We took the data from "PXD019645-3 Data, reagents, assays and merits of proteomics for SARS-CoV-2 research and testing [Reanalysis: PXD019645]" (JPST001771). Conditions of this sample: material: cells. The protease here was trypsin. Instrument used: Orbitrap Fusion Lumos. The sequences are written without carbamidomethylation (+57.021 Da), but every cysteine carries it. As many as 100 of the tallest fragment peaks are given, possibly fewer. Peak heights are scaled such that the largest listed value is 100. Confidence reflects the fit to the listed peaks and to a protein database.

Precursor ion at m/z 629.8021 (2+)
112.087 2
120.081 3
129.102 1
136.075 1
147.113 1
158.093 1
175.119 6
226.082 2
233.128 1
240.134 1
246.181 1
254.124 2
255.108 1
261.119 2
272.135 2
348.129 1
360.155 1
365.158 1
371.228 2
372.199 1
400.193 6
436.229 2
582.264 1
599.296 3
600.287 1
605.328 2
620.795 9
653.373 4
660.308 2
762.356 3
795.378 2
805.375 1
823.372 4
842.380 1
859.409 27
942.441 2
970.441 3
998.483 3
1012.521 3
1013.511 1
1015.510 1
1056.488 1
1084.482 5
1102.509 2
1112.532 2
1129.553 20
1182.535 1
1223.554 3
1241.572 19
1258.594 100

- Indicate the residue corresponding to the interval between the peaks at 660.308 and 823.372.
  The residue matching the gap of 163.064 is tyrosine (Y), residue mass 163.063.

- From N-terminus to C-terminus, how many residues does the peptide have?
  9 residues long.

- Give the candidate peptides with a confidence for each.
  ENRPYYFNR
Chance of being right: 99%

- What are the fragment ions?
  112.087 is immonium R-NH3; 120.081 is immonium F; 136.075 is immonium Y; 158.093 is y1-NH3; 175.119 is y1; 226.082 is b2-H2O; 272.135 is y2-NH3; 372.199 is a3; 400.193 is b3; 436.229 is y3; 582.264 is y4-NH3; 599.296 is y4; 620.795 is parent-H2O++; 660.308 is b5; 762.356 is y5; 795.378 is a6; 823.372 is b6; 842.380 is y6-NH3; 859.409 is y6; 942.441 is a7; 970.441 is b7; 998.483 is y7-NH3; 1015.510 is y7; 1056.488 is a8; 1084.482 is b8; 1112.532 is y8-NH3; 1129.553 is y8; 1258.594 is parent

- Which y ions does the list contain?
  y1, y3, y4, y5, y6, y7 and y8.

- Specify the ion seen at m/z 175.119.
  The annotation at m/z 175.119 is y1, which stands for the last residue (R), charge 1+.